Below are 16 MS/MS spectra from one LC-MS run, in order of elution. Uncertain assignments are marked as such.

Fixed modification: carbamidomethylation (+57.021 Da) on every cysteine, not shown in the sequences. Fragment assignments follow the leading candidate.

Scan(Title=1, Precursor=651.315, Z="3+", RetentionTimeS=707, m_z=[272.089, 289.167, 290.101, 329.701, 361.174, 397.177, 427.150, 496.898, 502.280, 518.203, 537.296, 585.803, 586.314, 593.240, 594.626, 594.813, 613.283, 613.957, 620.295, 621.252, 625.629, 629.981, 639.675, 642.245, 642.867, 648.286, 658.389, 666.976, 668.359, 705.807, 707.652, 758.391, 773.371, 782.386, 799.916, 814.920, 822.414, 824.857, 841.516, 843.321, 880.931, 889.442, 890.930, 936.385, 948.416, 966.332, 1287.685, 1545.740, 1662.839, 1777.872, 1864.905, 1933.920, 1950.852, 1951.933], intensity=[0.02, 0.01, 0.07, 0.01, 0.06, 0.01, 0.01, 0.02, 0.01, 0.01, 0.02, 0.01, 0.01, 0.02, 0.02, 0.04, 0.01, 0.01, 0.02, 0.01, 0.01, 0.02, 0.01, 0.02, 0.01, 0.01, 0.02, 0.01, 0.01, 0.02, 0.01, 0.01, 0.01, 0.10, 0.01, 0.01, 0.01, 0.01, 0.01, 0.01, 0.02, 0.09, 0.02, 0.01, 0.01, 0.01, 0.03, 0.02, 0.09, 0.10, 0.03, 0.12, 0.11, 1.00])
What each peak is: {"658.389": "y6", "329.701": "y6^2", "537.296": "y10^2", "594.813": "y11^2", "1287.685": "y12", "782.386": "y14^2", "1662.839": "y15", "1777.872": "y16", "889.442": "y16^2", "1864.905": "y17", "290.101": "b3", "518.203": "b5", "585.803": "y11-H2O^2", "1545.740": "y14-H2O", "773.371": "y14-H2O^2", "880.931": "y16-NH3^2", "272.089": "b3-H2O", "629.981": "prec-CH4SO^3", "1951.933": "prec"}
Possible peptides:
1) SSDVEM[Oxidation]VDAEKSSAKQPK (prob. 0.99)
PTMs: oxidation on M6 | Order not shown by the fragments: A9-S12, S13-K18

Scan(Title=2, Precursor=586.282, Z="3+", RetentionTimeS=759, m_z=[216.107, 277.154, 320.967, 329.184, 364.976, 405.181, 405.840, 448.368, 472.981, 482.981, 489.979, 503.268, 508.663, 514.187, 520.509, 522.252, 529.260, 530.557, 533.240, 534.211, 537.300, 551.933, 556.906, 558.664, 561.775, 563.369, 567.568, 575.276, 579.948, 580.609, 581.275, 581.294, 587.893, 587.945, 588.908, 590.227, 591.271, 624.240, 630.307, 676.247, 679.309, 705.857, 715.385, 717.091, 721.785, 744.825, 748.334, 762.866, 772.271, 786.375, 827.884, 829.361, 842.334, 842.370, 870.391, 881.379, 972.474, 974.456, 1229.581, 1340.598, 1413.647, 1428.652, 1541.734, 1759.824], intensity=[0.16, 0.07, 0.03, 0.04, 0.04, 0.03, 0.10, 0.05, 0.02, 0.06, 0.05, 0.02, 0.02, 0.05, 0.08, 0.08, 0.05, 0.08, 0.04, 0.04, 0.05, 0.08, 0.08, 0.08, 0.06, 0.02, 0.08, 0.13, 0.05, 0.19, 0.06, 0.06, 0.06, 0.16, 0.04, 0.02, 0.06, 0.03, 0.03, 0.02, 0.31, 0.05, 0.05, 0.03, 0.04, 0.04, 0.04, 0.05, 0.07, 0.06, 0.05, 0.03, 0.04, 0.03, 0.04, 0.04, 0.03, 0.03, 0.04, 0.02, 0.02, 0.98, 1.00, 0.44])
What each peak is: {"533.240": "y4", "972.474": "y8", "522.252": "y9^2", "679.309": "y12^2", "1428.652": "y13", "1541.734": "y14", "329.184": "b3", "529.260": "b5", "1340.598": "y12-NH3", "762.866": "y14-NH3^2", "580.609": "prec-NH3^3"}
Possible peptides:
1) SQLAEGQAGERPPECK (prob. 0.90)
PTMs: only the fixed ones | Order not shown by the fragments: S1-Q2, G6-Q7, G9-P12, P13-K16

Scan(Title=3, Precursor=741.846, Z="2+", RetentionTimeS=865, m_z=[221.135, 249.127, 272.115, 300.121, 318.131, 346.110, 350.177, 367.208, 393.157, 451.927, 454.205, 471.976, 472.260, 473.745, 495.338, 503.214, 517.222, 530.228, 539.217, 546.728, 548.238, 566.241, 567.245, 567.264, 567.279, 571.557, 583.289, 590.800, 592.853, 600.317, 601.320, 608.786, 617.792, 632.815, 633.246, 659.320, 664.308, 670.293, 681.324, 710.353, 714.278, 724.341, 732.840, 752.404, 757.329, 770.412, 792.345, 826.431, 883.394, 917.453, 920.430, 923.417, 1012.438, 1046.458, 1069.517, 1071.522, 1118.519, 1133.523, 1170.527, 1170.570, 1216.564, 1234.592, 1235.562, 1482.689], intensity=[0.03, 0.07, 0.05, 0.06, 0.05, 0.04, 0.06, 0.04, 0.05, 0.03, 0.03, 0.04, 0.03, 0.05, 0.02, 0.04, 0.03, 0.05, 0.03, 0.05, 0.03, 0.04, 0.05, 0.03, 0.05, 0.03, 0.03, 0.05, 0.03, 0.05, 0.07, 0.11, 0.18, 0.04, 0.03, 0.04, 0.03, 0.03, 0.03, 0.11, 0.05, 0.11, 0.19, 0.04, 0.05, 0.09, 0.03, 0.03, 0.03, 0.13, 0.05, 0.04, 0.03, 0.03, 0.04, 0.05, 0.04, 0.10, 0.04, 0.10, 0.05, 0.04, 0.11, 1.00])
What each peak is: {"472.260": "y4", "600.317": "y5", "770.412": "y7", "917.453": "y8", "1133.523": "y10", "567.264": "y10^2", "1234.592": "y11", "617.792": "y11^2", "249.127": "b2", "350.177": "b3", "566.241": "b5", "883.394": "b8", "1235.562": "b11", "367.208": "y3-H2O", "583.289": "y5-NH3", "752.404": "y7-H2O", "1216.564": "y11-H2O", "608.786": "y11-H2O^2", "548.238": "b5-H2O", "732.840": "prec-H2O^2", "1482.689": "prec", "300.121": "int TSE-H2O", "318.131": "int TSE", "454.205": "int QSHT"}
Possible peptides:
1) TFTSEM[Oxidation]GLQSHTK (prob. 0.99)
PTMs: oxidation on M6 | Order not shown by the fragments: T1-F2, S4-E5, G7-L8, S10-H11, T12-K13

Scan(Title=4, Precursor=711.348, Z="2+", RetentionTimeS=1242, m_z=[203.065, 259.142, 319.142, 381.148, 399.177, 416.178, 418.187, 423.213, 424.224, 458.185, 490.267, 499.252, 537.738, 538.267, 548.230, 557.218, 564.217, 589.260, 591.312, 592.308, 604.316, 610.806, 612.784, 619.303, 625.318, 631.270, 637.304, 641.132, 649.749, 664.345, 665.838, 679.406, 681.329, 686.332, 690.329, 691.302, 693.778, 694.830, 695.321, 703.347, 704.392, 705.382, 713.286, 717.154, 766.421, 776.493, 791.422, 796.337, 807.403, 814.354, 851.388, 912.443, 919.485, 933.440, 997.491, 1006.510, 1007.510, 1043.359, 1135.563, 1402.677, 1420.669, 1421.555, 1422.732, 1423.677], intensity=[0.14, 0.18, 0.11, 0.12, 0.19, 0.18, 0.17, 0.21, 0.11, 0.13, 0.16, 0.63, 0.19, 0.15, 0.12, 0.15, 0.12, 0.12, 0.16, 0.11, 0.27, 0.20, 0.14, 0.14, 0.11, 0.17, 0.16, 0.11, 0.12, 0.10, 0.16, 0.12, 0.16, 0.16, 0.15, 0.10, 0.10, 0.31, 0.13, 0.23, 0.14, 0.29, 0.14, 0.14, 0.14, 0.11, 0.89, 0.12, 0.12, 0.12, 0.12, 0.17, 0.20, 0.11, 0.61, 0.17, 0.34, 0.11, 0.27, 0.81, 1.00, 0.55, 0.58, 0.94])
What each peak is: {"490.267": "y4", "591.312": "y5", "704.392": "y6", "791.422": "y7", "919.485": "y8", "1006.510": "y9", "1135.563": "y10", "416.178": "b4", "631.270": "b6", "814.354": "b8-NH3", "259.142": "a3"}
Possible peptides:
1) NATESQSLTSIDR (prob. 0.99)
PTMs: none | Order not shown by the fragments: N1-T3, S10-R13

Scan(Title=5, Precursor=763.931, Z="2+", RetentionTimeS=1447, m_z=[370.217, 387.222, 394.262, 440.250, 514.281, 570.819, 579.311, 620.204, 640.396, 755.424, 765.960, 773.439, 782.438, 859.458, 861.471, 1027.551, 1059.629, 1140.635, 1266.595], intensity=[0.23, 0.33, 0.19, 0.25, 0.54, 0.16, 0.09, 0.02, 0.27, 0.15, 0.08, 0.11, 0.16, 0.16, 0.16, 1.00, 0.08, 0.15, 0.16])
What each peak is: {"859.458": "y8", "1027.551": "y10", "514.281": "y10^2", "1140.635": "y11", "570.819": "y11^2", "387.222": "b4", "755.424": "b8"}
Possible peptides:
1) IATTLPASAPDSVKR (prob. 0.90)
PTMs: none | Order not shown by the fragments: I1-T4, P6-A7, A9-R15

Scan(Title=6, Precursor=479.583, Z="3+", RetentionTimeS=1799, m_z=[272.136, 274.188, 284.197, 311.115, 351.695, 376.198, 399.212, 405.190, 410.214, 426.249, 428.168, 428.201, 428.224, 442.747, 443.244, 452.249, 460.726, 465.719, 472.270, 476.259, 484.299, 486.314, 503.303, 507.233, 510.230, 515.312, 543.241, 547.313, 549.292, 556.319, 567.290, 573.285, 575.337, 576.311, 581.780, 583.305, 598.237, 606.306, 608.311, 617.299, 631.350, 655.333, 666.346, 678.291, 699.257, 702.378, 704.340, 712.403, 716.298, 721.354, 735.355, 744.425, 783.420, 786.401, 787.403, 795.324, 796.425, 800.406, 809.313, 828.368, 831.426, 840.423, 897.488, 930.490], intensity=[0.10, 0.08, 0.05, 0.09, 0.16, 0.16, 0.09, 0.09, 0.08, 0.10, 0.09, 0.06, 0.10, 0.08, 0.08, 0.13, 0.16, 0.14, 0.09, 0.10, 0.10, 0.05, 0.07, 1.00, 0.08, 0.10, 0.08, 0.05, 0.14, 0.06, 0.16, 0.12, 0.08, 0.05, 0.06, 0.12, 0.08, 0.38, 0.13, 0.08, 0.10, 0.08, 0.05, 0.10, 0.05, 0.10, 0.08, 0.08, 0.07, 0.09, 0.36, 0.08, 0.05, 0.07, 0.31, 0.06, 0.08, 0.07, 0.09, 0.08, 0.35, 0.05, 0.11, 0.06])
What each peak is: {"376.198": "y3", "507.233": "y4", "606.306": "y5", "735.355": "y6", "486.314": "b4", "702.378": "b6", "351.695": "b6^2", "831.426": "b7", "930.490": "b8", "272.136": "y2-NH3", "556.319": "b5-NH3", "655.333": "int PLSEEV"}
Possible peptides:
1) FKPLSEEVMSNR (prob. 0.90)
PTMs: none | Order not shown by the fragments: F1-L4, S5-E6, S10-R12

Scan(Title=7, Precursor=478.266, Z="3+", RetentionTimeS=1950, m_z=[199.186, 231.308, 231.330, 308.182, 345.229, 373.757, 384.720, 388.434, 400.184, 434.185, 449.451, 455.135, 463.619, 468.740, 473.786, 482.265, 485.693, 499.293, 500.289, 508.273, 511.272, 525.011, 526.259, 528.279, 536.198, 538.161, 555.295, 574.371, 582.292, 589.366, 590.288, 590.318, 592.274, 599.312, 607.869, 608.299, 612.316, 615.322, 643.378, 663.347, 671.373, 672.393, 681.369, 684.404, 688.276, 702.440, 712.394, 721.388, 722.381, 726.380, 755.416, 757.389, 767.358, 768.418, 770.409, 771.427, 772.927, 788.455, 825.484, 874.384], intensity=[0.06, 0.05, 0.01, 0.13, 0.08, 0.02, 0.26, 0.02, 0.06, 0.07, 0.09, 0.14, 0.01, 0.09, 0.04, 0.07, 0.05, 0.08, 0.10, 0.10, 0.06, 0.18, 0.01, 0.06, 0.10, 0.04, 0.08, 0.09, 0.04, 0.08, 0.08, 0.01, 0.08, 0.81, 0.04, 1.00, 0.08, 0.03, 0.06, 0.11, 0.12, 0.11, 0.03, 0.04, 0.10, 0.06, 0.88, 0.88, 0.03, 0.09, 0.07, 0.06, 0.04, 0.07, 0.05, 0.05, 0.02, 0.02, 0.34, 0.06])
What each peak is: {"608.299": "y5", "721.388": "y6", "528.279": "b5", "599.312": "b6", "712.394": "b7", "825.484": "b8", "615.322": "b11^2", "590.288": "y5-H2O", "582.292": "b6-NH3", "684.404": "a7", "400.184": "int QAEA"}
Possible peptides:
1) KQAEAALIEFQGK (prob. 0.90)
PTMs: none | Order not shown by the fragments: K1-A5, E9-Q11, G12-K13

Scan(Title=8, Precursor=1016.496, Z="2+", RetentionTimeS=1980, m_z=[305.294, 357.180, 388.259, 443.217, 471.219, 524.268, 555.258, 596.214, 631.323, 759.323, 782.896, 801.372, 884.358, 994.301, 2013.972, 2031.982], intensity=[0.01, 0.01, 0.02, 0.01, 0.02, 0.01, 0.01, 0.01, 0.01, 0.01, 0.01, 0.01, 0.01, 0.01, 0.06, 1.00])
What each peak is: {"388.259": "y4", "471.219": "b4", "884.358": "b8-NH3", "2031.982": "prec"}
Possible peptides:
1) NNEITAEEITERDEGALK (prob. 0.60)

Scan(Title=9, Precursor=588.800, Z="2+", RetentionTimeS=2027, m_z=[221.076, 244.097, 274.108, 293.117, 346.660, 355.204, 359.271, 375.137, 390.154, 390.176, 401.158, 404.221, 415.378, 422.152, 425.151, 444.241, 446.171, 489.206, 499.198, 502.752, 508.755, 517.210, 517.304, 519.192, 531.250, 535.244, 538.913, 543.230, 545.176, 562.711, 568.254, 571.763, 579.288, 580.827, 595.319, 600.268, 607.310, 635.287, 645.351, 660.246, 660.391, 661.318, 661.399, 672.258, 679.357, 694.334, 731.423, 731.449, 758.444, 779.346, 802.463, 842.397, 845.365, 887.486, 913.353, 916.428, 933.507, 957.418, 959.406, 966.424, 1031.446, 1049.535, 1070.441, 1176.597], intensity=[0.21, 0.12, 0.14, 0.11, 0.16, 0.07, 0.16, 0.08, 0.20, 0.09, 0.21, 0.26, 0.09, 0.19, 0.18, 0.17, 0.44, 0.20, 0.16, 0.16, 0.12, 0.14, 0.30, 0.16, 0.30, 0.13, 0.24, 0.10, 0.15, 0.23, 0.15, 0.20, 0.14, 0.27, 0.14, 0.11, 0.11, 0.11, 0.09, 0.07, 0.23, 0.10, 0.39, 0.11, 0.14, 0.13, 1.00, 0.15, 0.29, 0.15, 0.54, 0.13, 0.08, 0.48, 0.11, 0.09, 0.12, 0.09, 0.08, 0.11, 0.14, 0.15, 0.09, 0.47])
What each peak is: {"359.271": "y3", "660.391": "y6", "731.423": "y7", "802.463": "y8", "933.507": "y9", "244.097": "b3", "375.137": "b4", "446.171": "b5", "517.210": "b6", "499.198": "b6-H2O", "1176.597": "prec"}
Possible peptides:
1) AGDMAAATEVLK (prob. 0.90)
PTMs: none | Order not shown by the fragments: A1-D3, A7-E9, V10-K12

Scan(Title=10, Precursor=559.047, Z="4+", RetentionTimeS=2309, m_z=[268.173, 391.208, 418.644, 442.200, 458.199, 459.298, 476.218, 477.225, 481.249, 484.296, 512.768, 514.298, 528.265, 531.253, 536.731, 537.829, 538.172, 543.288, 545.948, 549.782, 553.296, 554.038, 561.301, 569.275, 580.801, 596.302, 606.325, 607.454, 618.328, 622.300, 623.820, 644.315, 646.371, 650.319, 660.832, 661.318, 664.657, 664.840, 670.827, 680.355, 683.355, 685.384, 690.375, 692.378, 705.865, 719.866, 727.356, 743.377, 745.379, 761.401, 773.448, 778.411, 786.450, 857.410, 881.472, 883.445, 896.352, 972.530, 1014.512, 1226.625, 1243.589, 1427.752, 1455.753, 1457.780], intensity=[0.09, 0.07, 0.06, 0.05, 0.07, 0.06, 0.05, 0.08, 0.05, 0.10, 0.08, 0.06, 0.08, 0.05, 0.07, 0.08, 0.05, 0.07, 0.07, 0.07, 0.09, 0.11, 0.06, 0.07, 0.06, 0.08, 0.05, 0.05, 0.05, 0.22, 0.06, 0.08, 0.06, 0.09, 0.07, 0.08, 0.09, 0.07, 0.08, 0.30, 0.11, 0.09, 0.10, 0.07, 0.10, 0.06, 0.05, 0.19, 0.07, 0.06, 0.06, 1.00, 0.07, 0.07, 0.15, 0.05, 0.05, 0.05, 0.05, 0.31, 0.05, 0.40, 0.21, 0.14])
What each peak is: {"553.296": "y5", "778.411": "y8", "476.218": "b4", "644.315": "b6", "743.377": "b7", "1243.589": "b11", "622.300": "b11^2", "1455.753": "b13", "606.325": "y6-H2O", "458.199": "b4-H2O", "719.866": "b13-NH3^2", "1427.752": "a13"}
Possible peptides:
1) KSEMPAVKNEELVPGATFTGK (prob. 0.90)
PTMs: none | Order not shown by the fragments: K1-M4, P5-A6, K8-E11, L12-V13, P14-A16, T17-K21

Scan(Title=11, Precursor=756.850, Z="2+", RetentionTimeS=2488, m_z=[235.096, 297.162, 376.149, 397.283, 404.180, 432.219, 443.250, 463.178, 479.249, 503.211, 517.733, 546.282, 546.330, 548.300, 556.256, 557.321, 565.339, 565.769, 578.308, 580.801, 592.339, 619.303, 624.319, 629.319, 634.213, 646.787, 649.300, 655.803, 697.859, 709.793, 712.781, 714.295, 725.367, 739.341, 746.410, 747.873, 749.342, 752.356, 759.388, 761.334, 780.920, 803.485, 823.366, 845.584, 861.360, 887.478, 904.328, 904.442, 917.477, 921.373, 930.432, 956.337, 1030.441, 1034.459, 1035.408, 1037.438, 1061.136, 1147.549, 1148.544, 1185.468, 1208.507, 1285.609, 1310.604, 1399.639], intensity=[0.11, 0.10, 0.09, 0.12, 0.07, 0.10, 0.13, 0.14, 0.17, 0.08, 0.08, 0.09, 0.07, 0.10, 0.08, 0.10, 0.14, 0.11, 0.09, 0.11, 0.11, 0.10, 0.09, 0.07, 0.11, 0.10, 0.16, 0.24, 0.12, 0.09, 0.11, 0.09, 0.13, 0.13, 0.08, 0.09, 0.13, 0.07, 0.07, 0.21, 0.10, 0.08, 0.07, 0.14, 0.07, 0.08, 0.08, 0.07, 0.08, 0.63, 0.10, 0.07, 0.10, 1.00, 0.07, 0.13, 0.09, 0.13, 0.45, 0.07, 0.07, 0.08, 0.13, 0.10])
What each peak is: {"761.334": "y7", "921.373": "y8", "1034.459": "y9", "517.733": "y9^2", "1147.549": "y10", "1310.604": "y11", "655.803": "y11^2", "479.249": "b4", "592.339": "b5", "752.356": "b6", "565.769": "y10-NH3^2"}
Possible peptides:
1) TTYLLCDEDIGGR (prob. 0.90)
PTMs: only the fixed ones | Order not shown by the fragments: D7-R13

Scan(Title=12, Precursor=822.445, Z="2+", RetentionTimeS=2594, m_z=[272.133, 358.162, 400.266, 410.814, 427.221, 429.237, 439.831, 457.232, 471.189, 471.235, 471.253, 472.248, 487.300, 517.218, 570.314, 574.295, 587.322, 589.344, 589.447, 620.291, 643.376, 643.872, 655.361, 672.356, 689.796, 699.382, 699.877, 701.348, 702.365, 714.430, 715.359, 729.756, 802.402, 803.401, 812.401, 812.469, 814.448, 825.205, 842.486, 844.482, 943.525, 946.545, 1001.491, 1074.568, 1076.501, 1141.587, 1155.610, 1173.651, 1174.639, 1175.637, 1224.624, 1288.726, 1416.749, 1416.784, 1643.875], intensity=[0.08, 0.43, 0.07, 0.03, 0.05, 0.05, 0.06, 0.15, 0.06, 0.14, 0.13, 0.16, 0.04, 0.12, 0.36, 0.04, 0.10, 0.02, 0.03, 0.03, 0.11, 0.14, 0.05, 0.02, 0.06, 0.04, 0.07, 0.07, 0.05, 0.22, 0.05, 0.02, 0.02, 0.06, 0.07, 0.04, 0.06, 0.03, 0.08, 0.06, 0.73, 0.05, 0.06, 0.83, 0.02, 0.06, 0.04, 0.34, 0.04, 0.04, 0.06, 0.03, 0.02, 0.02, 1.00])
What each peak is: {"400.266": "y3", "487.300": "y4", "643.376": "y6", "714.430": "y7", "842.486": "y8", "943.525": "y9", "1074.568": "y10", "1173.651": "y11", "587.322": "y11^2", "643.872": "y12^2", "358.162": "b3", "471.253": "b4", "570.314": "b5", "701.348": "b6", "802.402": "b7", "1001.491": "b9", "1155.610": "y11-H2O", "699.382": "y13-H2O^2", "699.877": "y13-NH3^2", "1643.875": "prec"}
Possible peptides:
1) DIELVMTQAGVSKPR (prob. 0.99)
PTMs: none | Order not shown by the fragments: D1-E3, G10-V11, K13-R15

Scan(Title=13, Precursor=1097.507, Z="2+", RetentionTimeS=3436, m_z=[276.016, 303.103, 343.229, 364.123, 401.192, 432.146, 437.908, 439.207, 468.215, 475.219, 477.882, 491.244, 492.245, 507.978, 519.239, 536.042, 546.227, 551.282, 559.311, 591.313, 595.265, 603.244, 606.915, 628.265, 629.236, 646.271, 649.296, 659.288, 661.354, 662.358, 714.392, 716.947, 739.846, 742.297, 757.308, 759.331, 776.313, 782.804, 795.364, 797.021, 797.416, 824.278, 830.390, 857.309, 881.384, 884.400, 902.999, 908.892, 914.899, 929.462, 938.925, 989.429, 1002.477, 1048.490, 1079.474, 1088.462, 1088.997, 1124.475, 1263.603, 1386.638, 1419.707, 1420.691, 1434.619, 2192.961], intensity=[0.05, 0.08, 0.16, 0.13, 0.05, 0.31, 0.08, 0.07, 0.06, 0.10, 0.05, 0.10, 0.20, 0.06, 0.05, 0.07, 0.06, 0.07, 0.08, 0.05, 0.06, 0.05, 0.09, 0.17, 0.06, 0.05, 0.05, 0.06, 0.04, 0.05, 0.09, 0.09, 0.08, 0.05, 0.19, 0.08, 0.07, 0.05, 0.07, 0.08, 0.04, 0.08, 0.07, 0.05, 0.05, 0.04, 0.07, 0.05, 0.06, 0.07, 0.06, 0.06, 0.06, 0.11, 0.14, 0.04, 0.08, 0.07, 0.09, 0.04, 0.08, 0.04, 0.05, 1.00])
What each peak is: {"491.244": "y4", "661.354": "y6", "1263.603": "y11", "1419.707": "y13", "303.103": "b2", "432.146": "b3", "646.271": "b5", "1002.477": "y18-NH3^2", "628.265": "b5-H2O", "757.308": "b6-H2O", "1088.997": "prec-NH3^2"}
Possible peptides:
1) [Acetyl]-MEEITEGVNNM[Oxidation]NLAVDTQK (prob. 0.90)
PTMs: acetylation on the N-terminus and oxidation on M11 | Order not shown by the fragments: M1-E2, I4-T5, G7-V8, N9-L13, A14-V15, D16-K19

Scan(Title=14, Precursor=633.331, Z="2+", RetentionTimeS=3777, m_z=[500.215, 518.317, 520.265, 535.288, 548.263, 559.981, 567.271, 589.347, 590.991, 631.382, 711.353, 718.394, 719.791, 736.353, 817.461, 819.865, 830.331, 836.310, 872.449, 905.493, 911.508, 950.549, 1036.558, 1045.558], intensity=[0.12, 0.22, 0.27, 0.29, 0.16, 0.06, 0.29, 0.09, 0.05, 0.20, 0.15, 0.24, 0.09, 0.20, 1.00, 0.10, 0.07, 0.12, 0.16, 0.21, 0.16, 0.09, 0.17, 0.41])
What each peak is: {"518.317": "y4", "589.347": "y5", "718.394": "y6", "817.461": "y7", "1045.558": "y9", "548.263": "b5"}
Possible peptides:
1) YGDLVEAVIMR (prob. 0.99)
PTMs: none | Order not shown by the fragments: Y1-G2, D3-L4, V8-R11

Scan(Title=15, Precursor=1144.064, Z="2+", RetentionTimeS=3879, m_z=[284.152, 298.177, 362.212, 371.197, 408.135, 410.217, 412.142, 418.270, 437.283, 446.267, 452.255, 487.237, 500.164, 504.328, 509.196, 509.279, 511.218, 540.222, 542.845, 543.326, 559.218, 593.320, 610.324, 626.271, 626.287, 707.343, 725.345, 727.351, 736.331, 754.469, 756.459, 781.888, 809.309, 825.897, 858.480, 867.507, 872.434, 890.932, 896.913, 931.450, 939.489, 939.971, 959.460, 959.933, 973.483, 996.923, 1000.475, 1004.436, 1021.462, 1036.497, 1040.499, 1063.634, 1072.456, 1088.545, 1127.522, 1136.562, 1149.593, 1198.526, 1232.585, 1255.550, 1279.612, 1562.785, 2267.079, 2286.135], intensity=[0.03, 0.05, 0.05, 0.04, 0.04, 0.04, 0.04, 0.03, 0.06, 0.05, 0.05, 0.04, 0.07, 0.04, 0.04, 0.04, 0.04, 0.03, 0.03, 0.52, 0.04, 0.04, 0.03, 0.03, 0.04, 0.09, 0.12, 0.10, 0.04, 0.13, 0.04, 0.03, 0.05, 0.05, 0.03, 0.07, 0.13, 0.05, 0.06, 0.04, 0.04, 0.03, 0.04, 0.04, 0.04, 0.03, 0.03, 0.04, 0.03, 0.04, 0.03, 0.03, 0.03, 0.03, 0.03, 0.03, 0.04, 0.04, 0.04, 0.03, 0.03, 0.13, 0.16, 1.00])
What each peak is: {"446.267": "y4", "543.326": "y5", "867.507": "y8", "1063.634": "y10", "1562.785": "y15", "781.888": "y15^2", "509.279": "b4", "610.324": "b5", "725.345": "b6", "707.343": "b6-H2O", "500.164": "int PGDDD"}
Possible peptides:
1) FYVVTDPGDDDPVNPIPGTLR (prob. 0.90)
PTMs: none | Order not shown by the fragments: F1-V4, P7-D11, P12-V13, N14-I16, G18-R21

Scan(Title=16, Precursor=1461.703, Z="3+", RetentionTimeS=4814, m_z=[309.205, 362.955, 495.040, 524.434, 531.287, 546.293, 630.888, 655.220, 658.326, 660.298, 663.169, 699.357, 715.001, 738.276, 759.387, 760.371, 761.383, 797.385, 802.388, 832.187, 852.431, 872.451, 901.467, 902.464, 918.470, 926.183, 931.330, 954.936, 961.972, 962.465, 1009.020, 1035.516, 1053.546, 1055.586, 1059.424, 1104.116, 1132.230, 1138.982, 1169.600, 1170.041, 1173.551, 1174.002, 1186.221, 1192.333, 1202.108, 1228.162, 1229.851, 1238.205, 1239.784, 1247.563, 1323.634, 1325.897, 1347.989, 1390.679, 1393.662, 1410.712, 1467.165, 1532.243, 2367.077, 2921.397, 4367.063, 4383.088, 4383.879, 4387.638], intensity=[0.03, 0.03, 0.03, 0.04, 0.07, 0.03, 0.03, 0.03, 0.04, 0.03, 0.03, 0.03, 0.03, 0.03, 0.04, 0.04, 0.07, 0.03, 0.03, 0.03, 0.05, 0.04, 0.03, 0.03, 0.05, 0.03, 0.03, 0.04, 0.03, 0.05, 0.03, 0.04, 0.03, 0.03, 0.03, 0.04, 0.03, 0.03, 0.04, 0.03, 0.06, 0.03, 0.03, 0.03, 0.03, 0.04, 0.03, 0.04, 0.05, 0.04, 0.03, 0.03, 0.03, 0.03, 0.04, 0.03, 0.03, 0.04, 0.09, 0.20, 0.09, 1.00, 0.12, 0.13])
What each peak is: {"531.287": "y4", "759.387": "y6", "872.451": "y7", "1035.516": "y8", "961.972": "y15^2", "1390.679": "y23^2", "918.470": "b8", "802.388": "b14^2", "901.467": "b16^2", "1173.551": "b21^2", "1393.662": "b25^2", "4383.088": "prec", "962.465": "y15^2 iso1"}
Possible peptides:
1) DTLMISRTPEVTCVVVDVSQDDPEVQFTWYINNEQVR (prob. 0.90)
PTMs: only the fixed ones | Order not shown by the fragments: D1-T8, P9-V14, D17-D21, P23-V25, Q26-W29, E34-R37

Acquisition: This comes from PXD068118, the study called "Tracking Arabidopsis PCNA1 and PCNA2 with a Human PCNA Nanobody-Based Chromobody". Origin (species): Arabidopsis thaliana. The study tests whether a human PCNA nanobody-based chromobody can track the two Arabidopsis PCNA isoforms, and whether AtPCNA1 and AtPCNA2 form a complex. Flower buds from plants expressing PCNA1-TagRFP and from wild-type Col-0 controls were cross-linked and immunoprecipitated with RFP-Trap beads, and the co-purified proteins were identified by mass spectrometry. Buds cross-linked with formaldehyde, nuclear extract sonicated, RFP-Trap magnetic agarose immunoprecipitation, Laemmli elution, methanol precipitation, DTT/iodoacetamide, trypsin digestion; nanoElute 2 with Aurora 25 cm C18 column, 70-min gradient, timsTOF Pro 2 DDA. Sample details: material: flower buds; genotype: pPCNA1-PCNA1-TagRFP expressing; treatment: pull-down with RFP-Trap; extract: formaldehyde cross-linked RFP-Trap immunoprecipitate. The peptides result from digestion with trypsin. Run on timsTOF Pro 2.